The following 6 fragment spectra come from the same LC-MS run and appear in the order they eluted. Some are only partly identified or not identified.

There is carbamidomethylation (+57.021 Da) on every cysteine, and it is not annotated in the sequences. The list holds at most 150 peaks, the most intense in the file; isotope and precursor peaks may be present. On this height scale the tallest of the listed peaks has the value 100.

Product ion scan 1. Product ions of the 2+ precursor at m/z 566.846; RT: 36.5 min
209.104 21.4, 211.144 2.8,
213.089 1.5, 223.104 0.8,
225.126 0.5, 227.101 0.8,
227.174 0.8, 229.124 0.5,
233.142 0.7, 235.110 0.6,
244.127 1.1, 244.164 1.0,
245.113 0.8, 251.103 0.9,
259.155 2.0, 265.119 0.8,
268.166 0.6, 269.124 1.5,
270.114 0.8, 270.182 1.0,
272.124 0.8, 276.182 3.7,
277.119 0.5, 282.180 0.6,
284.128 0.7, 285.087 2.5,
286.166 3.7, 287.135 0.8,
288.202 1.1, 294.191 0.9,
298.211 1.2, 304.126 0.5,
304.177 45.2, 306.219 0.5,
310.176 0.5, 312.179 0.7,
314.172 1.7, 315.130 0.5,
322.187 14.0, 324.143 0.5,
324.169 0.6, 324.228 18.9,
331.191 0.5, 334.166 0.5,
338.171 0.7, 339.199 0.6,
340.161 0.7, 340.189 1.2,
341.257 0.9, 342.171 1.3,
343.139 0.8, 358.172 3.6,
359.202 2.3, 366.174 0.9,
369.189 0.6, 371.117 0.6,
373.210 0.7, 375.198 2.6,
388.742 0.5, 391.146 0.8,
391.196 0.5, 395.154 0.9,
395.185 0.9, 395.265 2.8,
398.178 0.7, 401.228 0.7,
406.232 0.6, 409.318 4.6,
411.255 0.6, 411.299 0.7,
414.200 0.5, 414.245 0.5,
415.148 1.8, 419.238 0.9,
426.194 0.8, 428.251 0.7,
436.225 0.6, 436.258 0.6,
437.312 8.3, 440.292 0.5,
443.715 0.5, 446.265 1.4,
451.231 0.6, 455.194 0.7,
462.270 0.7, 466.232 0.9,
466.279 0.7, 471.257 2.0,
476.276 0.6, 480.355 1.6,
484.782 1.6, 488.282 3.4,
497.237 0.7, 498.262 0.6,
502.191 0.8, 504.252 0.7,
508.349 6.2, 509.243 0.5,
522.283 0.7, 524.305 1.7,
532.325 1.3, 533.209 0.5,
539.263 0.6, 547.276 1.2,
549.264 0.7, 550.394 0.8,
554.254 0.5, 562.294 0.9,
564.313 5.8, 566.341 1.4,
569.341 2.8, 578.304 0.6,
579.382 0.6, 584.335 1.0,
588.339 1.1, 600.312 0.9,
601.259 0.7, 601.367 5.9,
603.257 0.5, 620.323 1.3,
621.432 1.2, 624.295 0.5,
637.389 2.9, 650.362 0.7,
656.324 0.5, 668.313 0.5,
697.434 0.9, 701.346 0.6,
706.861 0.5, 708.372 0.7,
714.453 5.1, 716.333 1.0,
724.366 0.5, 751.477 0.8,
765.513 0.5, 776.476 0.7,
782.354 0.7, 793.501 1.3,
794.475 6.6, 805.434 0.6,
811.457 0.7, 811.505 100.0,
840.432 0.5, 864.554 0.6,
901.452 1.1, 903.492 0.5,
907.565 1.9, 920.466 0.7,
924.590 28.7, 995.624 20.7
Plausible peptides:
#1 HAIPILLAER [confident, 99%]
Calculated mass: 1131.6764 Da
Bonds covered: 7 of 9
Protein's organism: Arabidopsis thaliana
Residues the ladder does not order: A8-R10
Peak identities: 209.104 b2, 211.144 int. IP, 227.174 int. IL, 282.180 int. AIP, 287.135 y2-NH3, 294.191 a3, 298.211 int. LLA, 304.177 b3-H2O, 314.172 int. LAE, 322.187 b3, 324.228 int. IPI, 358.172 y3-NH3, 375.198 y3, 395.265 int. AIPI, 401.228 b4-H2O, 411.299 int. ILLA, 419.238 b4, 437.312 int. IPIL, 471.257 y4-NH3, 488.282 y4, 508.349 int. PILLA, 532.325 b5, 584.335 y5-NH3, 601.367 y5, 637.389 int. PILLAE, 714.453 y6, 793.501 y7-H2O, 794.475 y7-NH3, 811.505 y7, 907.565 y8-NH3, 924.590 y8, 995.624 y9

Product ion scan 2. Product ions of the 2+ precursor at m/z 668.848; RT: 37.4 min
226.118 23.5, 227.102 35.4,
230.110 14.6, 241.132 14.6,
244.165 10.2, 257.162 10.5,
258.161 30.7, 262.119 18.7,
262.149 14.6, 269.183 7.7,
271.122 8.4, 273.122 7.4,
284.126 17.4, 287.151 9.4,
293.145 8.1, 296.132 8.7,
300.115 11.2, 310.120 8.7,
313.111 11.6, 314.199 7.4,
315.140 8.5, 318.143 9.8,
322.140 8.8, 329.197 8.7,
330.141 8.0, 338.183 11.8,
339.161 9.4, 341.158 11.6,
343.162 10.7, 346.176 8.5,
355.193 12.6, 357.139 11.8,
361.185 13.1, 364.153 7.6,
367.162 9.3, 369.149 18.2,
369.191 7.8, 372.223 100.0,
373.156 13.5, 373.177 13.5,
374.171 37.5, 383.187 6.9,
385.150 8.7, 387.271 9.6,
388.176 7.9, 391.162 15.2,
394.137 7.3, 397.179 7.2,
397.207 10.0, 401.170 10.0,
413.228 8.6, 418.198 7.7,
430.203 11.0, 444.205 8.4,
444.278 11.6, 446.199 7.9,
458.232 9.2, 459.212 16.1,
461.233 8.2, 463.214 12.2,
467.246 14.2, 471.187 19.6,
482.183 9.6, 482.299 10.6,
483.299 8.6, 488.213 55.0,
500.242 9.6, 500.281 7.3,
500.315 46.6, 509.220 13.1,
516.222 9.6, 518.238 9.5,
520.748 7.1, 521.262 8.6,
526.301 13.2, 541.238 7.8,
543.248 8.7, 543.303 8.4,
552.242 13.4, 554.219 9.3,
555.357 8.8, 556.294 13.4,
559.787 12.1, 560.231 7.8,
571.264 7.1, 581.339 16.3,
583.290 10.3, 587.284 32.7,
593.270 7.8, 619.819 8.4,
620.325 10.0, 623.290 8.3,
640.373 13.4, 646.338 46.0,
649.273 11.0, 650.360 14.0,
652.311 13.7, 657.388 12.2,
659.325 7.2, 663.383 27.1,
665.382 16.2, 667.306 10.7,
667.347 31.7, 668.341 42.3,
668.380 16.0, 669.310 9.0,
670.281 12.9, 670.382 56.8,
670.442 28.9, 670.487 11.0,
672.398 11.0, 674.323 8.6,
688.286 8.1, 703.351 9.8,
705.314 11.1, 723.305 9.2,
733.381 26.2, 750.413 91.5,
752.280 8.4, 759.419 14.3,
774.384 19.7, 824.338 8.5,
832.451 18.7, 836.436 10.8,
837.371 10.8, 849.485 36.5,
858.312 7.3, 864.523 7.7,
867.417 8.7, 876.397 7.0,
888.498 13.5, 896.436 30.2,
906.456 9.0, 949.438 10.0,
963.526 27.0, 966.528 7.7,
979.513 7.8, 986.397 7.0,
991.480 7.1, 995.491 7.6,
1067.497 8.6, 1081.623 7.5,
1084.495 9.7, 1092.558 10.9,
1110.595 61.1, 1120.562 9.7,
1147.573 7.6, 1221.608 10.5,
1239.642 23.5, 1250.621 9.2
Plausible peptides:
#1 LMENVASIFQGK [probable, 85%]
Calculated mass: 1335.6857 Da
Bonds covered: 4 of 11
Residues the ladder does not order: L1-M2, A6-K12
Peak identities: 343.162 int. ENV, 346.176 a3, 374.171 b3, 471.187 b4-NH3, 488.213 b4, 587.284 b5, 733.381 y7-NH3, 750.413 y7, 832.451 y8-NH3, 849.485 y8, 963.526 y9, 1092.558 y10

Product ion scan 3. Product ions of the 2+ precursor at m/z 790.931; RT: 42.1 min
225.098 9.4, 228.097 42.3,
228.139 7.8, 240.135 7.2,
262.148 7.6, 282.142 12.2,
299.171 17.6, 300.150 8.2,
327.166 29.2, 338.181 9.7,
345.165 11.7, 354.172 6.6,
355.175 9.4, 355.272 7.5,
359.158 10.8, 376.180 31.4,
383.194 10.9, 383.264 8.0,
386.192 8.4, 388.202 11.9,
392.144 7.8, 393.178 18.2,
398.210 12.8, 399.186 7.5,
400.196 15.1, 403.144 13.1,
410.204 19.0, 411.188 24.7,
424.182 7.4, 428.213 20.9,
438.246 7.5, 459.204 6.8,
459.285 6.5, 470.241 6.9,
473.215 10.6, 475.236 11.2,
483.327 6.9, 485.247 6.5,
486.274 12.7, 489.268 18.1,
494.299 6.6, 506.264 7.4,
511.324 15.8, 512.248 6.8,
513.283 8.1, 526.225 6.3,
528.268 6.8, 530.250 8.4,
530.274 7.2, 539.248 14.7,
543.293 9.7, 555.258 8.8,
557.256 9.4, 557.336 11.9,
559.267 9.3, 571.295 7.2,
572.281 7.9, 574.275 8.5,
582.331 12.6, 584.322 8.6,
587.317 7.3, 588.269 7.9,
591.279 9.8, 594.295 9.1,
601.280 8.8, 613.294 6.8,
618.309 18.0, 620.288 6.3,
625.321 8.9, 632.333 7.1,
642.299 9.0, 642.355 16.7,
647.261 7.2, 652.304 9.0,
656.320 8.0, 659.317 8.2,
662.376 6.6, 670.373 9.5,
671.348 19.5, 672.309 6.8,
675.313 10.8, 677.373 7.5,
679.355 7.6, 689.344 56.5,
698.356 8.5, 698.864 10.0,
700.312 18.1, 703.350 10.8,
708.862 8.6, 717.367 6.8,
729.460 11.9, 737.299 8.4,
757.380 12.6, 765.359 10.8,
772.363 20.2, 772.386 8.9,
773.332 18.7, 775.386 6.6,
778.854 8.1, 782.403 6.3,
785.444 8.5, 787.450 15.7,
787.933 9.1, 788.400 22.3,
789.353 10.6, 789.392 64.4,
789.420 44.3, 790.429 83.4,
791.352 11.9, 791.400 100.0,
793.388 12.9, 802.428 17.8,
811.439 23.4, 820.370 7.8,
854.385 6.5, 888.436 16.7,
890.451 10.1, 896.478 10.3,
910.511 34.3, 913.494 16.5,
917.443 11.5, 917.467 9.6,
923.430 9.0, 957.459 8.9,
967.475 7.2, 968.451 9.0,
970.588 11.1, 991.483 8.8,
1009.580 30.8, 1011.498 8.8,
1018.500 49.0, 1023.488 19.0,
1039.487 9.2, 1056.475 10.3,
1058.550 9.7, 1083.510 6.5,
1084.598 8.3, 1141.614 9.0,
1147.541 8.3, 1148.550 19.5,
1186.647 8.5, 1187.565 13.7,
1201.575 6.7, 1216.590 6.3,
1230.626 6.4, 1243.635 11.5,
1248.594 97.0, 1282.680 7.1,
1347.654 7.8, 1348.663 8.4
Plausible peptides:
#1 NLACLVVLNVSHNK [probable, 90%]
Calculated mass: 1579.8504 Da
Bonds covered: 10 of 13
Residues the ladder does not order: N1-L2, H12-K14
Peak identities: 282.142 b3-NH3, 299.171 b3, 398.210 y3, 459.204 b4, 485.247 y4, 555.258 b5-NH3, 572.281 b5, 584.322 y5, 671.348 b6, 677.373 y12++, 698.356 y6, 708.862 b13-H2O++, 782.403 p-NH3++, 811.439 y7, 910.511 y8, 1009.580 y9, 1282.680 y11

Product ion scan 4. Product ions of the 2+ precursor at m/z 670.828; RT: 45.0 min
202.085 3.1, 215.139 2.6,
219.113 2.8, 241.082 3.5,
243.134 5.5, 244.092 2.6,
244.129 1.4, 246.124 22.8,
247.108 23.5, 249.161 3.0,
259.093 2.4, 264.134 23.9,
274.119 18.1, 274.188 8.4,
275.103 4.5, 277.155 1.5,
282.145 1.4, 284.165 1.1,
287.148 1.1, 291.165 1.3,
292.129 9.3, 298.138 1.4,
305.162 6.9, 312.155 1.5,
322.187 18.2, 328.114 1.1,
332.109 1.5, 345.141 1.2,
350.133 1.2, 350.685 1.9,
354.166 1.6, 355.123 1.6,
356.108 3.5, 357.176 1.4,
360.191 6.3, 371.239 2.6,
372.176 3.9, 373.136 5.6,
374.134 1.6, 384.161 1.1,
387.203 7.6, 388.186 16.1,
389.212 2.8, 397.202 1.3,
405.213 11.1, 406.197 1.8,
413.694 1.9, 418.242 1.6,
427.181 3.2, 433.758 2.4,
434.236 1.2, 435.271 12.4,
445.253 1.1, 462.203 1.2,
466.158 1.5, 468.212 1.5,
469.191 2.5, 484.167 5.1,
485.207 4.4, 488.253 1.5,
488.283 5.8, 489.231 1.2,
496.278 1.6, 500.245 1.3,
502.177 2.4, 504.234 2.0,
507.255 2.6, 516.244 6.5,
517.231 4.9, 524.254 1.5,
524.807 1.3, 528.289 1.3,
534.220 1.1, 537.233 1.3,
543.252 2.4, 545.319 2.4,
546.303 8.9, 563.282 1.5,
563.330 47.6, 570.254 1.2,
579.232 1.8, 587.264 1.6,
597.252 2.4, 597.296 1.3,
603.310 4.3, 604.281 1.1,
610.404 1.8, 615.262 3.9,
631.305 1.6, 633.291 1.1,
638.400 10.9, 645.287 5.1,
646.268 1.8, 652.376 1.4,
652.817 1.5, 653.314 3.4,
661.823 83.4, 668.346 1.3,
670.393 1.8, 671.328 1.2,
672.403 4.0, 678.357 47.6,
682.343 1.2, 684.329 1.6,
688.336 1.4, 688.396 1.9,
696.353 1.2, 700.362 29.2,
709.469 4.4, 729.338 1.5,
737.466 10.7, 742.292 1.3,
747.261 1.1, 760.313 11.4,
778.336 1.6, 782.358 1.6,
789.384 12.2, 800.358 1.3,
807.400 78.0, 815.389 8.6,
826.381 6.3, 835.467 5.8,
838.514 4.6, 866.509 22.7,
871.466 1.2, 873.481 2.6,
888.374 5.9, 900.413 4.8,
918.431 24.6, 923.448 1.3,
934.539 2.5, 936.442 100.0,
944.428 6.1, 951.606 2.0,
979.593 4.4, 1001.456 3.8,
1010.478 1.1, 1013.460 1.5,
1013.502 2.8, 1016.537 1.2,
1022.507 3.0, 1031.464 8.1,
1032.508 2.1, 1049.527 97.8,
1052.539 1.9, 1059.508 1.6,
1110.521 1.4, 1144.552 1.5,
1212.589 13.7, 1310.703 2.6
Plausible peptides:
#1 QYLEEDQIFR [confident, 99%]
Calculated mass: 1339.6408 Da
Bonds covered: 8 of 9
Residues the ladder does not order: F9-R10
Peak identities: 241.082 int. EE-H2O, 243.134 int. LE, 244.092 int. DQ, 249.161 int. YL-CO, 259.093 int. EE, 264.134 a2, 274.119 b2-H2O, 275.103 b2-NH3, 277.155 int. YL, 292.129 b2, 305.162 y2-NH3, 322.187 y2, 354.166 int. LEE-H2O, 355.123 int. EDQ-H2O, 357.176 int. DQI, 372.176 int. LEE, 373.136 int. EDQ, 387.203 b3-H2O, 388.186 b3-NH3, 405.213 b3, 406.197 int. YLE, 418.242 y3-NH3, 435.271 y3, 502.177 int. EEDQ, 516.244 b4-H2O, 517.231 b4-NH3, 545.319 y4-H2O, 546.303 y4-NH3, 563.330 y4, 645.287 b5-H2O, 646.268 b5-NH3, 661.823 p-H2O++, 678.357 y5, 760.313 b6-H2O, 789.384 y6-H2O, 807.400 y6, 888.374 b7-H2O, 918.431 y7-H2O, 936.442 y7, 1001.456 b8-H2O, 1032.508 y8-NH3, 1049.527 y8, 1212.589 y9
Another precursor seems to contribute: TIRPGLVELSEDPDVDVR (3+, m/z 670.69): 215.139 b2, 274.188 y2, 371.239 b3, 389.212 y3, 488.283 y4, 603.310 y5, 638.400 b6, 700.362 y6, 737.466 b7, 815.389 y7, 866.509 b8, 944.428 y8, 979.593 b9, 1031.464 y9, 1144.552 y10, 1310.703 b12

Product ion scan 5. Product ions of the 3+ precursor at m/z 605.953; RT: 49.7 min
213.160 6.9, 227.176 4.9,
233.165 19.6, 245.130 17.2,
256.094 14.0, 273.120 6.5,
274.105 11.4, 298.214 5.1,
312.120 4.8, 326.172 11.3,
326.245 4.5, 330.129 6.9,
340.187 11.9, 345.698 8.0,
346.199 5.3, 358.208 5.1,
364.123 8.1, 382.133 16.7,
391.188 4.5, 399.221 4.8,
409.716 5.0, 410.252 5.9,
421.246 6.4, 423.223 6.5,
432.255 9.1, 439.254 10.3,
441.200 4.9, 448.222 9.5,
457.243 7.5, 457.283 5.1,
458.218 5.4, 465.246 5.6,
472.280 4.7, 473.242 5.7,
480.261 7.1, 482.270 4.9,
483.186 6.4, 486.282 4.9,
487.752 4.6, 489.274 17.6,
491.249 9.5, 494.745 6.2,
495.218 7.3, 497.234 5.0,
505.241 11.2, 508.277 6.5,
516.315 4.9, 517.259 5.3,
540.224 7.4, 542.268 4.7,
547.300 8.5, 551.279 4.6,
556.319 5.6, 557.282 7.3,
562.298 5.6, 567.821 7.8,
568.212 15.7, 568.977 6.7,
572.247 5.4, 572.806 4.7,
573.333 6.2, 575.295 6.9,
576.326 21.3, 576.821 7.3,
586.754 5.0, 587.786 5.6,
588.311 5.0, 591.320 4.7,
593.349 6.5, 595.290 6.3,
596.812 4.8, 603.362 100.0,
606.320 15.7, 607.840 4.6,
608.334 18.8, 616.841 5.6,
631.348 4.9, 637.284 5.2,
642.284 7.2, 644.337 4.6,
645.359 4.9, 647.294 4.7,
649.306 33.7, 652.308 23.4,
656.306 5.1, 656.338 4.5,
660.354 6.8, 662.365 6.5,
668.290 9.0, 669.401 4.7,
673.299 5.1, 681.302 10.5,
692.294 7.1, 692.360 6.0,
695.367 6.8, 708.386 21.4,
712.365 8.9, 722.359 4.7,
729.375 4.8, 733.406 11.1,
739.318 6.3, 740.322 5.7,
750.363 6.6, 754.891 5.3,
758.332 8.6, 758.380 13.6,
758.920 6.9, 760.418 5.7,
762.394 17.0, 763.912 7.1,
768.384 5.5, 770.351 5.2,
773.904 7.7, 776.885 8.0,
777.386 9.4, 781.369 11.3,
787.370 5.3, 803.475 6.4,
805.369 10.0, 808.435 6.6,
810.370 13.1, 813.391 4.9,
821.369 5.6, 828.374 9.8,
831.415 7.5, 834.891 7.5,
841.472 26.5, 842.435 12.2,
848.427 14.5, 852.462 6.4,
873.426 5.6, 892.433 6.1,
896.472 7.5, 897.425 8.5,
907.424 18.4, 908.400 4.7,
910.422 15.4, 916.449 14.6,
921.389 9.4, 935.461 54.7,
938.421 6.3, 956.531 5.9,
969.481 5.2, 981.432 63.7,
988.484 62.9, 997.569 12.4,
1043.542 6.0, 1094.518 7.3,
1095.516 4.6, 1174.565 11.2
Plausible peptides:
#1 FLEDHWPELCSNIR [confident, 99%]
Calculated mass: 1814.8410 Da
Bonds covered: 7 of 13
Residues the ladder does not order: L2-H5, P7-E8, S11-I13
Peak identities: 233.165 a2, 489.274 y4, 494.745 y8++, 587.786 y9++, 642.284 b5, 649.306 y5, 762.394 y6, 821.369 b13++, 834.891 y13++, 873.426 y7-H2O, 988.484 y8, 1174.565 y9

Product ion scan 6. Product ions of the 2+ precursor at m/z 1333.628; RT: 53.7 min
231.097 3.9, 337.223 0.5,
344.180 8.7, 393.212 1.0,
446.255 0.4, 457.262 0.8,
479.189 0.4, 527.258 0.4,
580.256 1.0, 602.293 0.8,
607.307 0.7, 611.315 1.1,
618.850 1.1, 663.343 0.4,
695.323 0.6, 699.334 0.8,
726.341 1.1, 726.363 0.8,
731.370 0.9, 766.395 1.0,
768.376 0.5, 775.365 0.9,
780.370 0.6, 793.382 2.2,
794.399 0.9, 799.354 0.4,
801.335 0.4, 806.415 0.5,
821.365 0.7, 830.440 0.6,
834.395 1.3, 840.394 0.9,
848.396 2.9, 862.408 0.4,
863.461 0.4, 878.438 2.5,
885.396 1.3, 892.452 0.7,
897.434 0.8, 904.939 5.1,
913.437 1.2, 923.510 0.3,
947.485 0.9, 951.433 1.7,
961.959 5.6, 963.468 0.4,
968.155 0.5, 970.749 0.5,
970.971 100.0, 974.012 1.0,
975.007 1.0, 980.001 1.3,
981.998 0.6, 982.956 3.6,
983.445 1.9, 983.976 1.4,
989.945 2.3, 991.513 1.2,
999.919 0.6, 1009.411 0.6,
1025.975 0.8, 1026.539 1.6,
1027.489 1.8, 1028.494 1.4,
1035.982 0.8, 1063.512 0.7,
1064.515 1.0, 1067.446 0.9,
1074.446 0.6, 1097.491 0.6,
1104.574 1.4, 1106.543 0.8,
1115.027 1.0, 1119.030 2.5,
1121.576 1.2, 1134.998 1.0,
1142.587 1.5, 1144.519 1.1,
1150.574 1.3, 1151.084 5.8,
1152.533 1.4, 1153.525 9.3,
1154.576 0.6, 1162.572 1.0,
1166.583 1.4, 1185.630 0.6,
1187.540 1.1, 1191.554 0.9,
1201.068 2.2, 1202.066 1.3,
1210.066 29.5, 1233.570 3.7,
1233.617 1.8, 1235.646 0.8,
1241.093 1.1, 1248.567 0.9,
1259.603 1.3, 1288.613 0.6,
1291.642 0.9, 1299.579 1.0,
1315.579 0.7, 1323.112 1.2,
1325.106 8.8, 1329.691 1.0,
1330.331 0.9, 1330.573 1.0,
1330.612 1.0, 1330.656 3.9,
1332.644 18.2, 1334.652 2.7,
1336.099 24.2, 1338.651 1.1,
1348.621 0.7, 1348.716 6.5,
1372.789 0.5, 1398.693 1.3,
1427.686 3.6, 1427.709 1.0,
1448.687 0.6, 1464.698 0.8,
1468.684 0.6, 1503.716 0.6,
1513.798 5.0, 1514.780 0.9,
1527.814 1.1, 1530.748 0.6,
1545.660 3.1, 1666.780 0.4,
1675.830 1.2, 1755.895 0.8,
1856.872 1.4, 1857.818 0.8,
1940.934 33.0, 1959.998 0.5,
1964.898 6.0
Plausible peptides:
#1 QAPGSGPSKPTIETEGDADNEQILPD [possible, 60%]
Peak identities: 231.097 y2, 344.180 y3, 457.262 y4, 793.382 b9-NH3, 862.408 b18++, 983.976 y18-H2O++, 1027.489 y19-H2O++, 1104.574 b12-NH3, 1121.576 b12, 1153.525 b23-NH3++, 1210.066 b24-NH3++, 1233.617 b13-NH3, 1315.579 y12, 1325.106 p-NH3++, 1545.660 y14, 1856.872 y17

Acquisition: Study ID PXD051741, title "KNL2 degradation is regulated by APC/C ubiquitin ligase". organism=Arabidopsis thaliana. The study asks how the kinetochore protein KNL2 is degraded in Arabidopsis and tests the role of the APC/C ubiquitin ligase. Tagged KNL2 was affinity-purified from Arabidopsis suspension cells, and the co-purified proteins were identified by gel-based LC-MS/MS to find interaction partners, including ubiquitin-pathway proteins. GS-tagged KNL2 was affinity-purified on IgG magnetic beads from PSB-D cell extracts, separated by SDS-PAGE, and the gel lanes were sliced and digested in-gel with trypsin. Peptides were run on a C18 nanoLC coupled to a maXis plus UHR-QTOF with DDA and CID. Sample details: extract: IgG bead affinity purification, in-gel tryptic digest. The sample was digested using trypsin. The data come from maXis.